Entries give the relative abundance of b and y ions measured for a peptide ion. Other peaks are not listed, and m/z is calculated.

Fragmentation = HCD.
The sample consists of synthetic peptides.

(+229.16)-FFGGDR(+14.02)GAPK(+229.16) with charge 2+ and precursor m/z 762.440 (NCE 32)
    376.276; 0.10 y1
    377.239; 0.39 b1
    386.256; 1.00 y5^2
    462.250; 0.05 b6^2
    473.328; 0.74 y2
    500.790; 0.07 y8^2
    524.307; 0.13 b2
    526.280; 0.08 b8^2
    574.325; 0.12 y9^2
    574.806; 0.07 b9^2
    581.328; 0.06 b3
    601.387; 0.36 y4
    771.504; 0.47 y5
    923.494; 0.13 b6
    1000.574; 0.19 y8
    1051.552; 0.16 b8
    1147.642; 0.31 y9

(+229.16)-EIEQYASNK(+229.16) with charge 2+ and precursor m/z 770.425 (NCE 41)
    359.213; 1.00 b1
    376.276; 0.28 y1
    472.297; 0.34 b2
    490.319; 0.18 y2
    577.351; 0.31 y3
    601.339; 0.52 b3
    648.388; 0.22 y4
    729.398; 0.46 b4
    811.451; 0.19 y5
    892.461; 0.19 b5
    963.498; 0.17 b6
    1068.552; 0.08 y7

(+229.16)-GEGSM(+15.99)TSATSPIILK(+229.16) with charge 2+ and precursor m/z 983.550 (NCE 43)
    287.192; 0.25 b1
    376.276; 1.00 y1
    416.234; 0.39 b2
    473.256; 0.19 b3
    489.360; 0.64 y2
    560.288; 0.33 b4
    602.444; 0.33 y3
    707.323; 0.04 b5
    715.528; 0.02 y4
    808.371; 0.02 b6
    812.581; 0.27 y5
    895.403; 0.03 b7
    899.613; 0.10 y6
    966.440; 0.02 b8
    1000.660; 0.04 y7
    1067.488; 0.02 b9
    1071.698; 0.04 y8
    1154.520; 0.01 b10
    1158.729; 0.07 y9

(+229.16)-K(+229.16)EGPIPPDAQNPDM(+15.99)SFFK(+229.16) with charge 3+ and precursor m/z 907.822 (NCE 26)
    358.739; 0.04 b2^2
    376.276; 0.08 y1
    387.250; 0.04 b3^2
    492.318; 0.67 b5^2
    523.344; 0.12 y2
    540.845; 0.17 b6^2
    558.784; 0.38 y7^2
    615.805; 0.12 y8^2
    646.884; 0.50 b8^2
    670.413; 0.12 y3
    682.403; 0.08 b9^2
    746.432; 0.29 b10^2
    757.445; 0.12 y4
    803.454; 0.71 b11^2
    869.919; 1.00 y13^2
    904.480; 0.08 y5
    909.494; 0.17 b13^2
    983.629; 0.67 b5
    1116.560; 0.29 y7
    1230.603; 0.08 y8
    1292.761; 0.04 b8
    1605.900; 0.04 b11

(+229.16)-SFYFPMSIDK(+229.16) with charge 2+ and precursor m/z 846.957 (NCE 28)
    317.202; 0.24 b1
    376.276; 1.00 y1
    460.260; 0.03 y6^2
    464.271; 0.32 b2
    491.303; 0.17 y2
    533.794; 0.02 y7^2
    604.387; 0.06 y3
    627.334; 0.55 b3
    691.419; 0.11 y4
    774.402; 0.94 b4
    822.459; 0.05 y5
    871.455; 0.02 b5
    919.512; 0.96 y6
    1002.496; 0.05 b6
    1066.580; 0.26 y7
    1089.528; 0.04 b7
    1202.612; 0.04 b8
    1229.644; 0.13 y8
    1317.639; 0.31 b9
    1376.712; 0.07 y9

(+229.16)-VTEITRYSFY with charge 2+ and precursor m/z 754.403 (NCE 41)
    182.081; 0.12 y1
    329.150; 0.15 y2
    329.239; 0.36 b1
    430.286; 0.18 b2
    465.285; 0.15 b6^2
    546.816; 0.04 b7^2
    559.329; 1.00 b3
    590.332; 0.04 b8^2
    663.866; 0.06 b9^2
    672.413; 0.69 b4
    735.346; 0.09 y5
    773.461; 0.25 b5
    836.394; 0.08 y6
    949.478; 0.21 y7
    1078.520; 0.09 y8
    1179.568; 0.35 y9

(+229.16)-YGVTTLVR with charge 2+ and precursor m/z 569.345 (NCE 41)
    175.119; 1.00 y1
    274.187; 0.08 y2
    387.271; 0.08 y3
    393.234; 0.15 b1
    450.255; 0.28 b2
    488.319; 0.07 y4
    549.323; 0.35 b3
    589.367; 0.10 y5
    650.371; 0.37 b4
    688.435; 0.04 y6
    745.457; 0.27 y7
    751.419; 0.61 b5
    864.503; 0.22 b6

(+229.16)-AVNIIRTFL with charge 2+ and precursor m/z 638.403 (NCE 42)
    132.102; 0.03 y1
    279.170; 0.11 y2
    301.207; 0.49 b1
    380.218; 0.02 y3
    400.276; 0.27 b2
    448.798; 0.22 b6^2
    499.321; 0.05 b7^2
    514.319; 1.00 b3
    536.319; 0.10 y4
    572.856; 0.04 b8^2
    627.403; 0.84 b4
    649.403; 0.08 y5
    740.487; 0.22 b5
    762.487; 0.04 y6
    876.530; 0.09 y7
    975.599; 0.11 y8

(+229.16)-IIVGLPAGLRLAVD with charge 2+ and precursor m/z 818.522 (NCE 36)
    233.113; 0.04 y2
    343.254; 1.00 b1
    456.338; 0.67 b2
    555.407; 0.37 b3
    573.336; 0.02 y5
    610.408; 0.27 b10^2
    612.428; 0.43 b4
    666.950; 0.09 b11^2
    702.469; 0.27 b12^2
    725.512; 0.61 b5
    743.441; 0.04 y7
    752.003; 0.36 b13^2
    814.478; 0.03 y8
    893.602; 0.09 b7
    911.531; 0.56 y9
    950.624; 0.09 b8
    1024.615; 0.08 y10
    1063.708; 0.02 b9
    1081.636; 0.48 y11
    1180.705; 0.44 y12
    1293.789; 0.54 y13

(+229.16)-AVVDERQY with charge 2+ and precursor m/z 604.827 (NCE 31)
    182.081; 0.03 y1
    301.207; 0.09 b1
    310.140; 0.02 y2
    400.276; 0.11 b2
    450.261; 0.17 b6^2
    466.241; 0.10 y3
    499.344; 0.11 b3
    514.290; 0.04 b7^2
    595.283; 0.89 y4
    614.371; 1.00 b4
    710.310; 0.03 y5
    743.414; 0.10 b5
    809.379; 0.05 y6
    908.447; 0.08 y7

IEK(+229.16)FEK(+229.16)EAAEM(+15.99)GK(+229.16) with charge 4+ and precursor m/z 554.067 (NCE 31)
    243.134; 0.10 b2
    290.670; 0.25 y3^2
    300.700; 0.10 b3^2
    376.276; 0.30 y1
    433.297; 1.00 y2
    478.618; 0.05 b8^3
    502.297; 0.05 b9^3
    545.312; 0.20 b10^3
    580.333; 0.40 y3
    594.323; 0.05 b11^3
    600.392; 0.15 b3
    617.384; 0.15 b6^2
    657.711; 0.10 y11^3
    669.379; 0.20 y8^2
    681.905; 0.30 b7^2
    700.725; 0.10 y12^3
    709.375; 0.20 y4
    717.424; 0.45 b8^2
    733.900; 0.10 y9^2
    752.942; 0.50 b9^2
    780.412; 0.10 y5
    817.464; 0.35 b10^2

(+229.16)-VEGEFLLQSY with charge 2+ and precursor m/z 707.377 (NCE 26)
    182.081; 0.09 y1
    269.113; 0.16 y2
    397.172; 0.08 y3
    458.281; 0.01 b2
    510.256; 0.02 y4
    644.345; 0.10 b4
    791.414; 0.47 b5
    904.498; 1.00 b6
    1017.582; 0.63 b7
    1145.640; 0.22 b8